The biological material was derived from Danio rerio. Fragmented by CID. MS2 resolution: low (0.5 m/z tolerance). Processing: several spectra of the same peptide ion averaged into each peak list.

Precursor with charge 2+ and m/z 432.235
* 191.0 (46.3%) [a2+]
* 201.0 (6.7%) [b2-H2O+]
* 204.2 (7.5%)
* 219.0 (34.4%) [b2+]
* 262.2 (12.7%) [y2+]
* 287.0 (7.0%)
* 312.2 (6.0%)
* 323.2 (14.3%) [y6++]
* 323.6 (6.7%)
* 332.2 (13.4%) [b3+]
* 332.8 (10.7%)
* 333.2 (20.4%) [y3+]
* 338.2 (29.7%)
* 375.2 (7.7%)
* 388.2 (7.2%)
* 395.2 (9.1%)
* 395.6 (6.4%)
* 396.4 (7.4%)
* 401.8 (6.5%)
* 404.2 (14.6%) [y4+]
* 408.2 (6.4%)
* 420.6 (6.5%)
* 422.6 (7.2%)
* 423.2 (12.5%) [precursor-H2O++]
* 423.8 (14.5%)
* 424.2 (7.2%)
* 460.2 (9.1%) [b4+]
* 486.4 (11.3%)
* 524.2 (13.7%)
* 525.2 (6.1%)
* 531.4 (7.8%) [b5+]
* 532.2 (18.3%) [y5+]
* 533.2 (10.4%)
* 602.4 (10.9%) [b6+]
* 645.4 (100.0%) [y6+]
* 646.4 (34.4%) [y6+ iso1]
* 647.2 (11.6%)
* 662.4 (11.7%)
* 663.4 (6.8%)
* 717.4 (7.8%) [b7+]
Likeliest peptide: AFLQAADK
Confidence: very strong
Mods: none; Chemical formula: C39H62N10O12; Explained intensity: 62%